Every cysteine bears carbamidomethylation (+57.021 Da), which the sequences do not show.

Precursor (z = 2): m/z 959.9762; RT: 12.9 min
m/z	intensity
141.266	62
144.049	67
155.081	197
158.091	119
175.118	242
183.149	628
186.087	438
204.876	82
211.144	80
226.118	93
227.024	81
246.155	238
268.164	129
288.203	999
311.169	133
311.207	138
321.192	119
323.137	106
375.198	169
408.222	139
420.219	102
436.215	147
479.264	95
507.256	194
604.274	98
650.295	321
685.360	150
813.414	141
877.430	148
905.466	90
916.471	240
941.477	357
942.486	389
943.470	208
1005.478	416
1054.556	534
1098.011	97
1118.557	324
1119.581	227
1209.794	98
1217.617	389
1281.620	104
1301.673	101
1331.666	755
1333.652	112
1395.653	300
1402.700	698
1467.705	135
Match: NAGPIANYLQQVM[Oxidation]QEAR (99%)
Precursor mass error: +0.6 ppm
Backbone bonds with an ion: 10 of 16
Observed mass: 1917.938 Da
Residues whose order the peaks leave open: N1-A2, G3-A6, Q11-V12, M13-Q14
Explained peaks: y1 (175.12), y2 (246.16), y3 (375.20), y5 (650.30), y7 (877.43), y8 (1005.48), y9 (1118.56), y10 (1281.62), y11 (1395.65), b2 (186.09), y6-CH4SO (685.36), y7-CH4SO (813.41), y8-CH4SO (941.48), y9-CH4SO (1054.56), y10-CH4SO (1217.62), y11-CH4SO (1331.67), y12-CH4SO (1402.70), b4-NH3 (323.14), b5-NH3 (436.22), b6-NH3 (507.26), a2 (158.09), AGP internal (226.12), GPI internal (268.16), y8-CH4SO M+1 (942.49)

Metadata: Sample details: material: cells. Digested with trypsin. Source instrument: Orbitrap Fusion Lumos.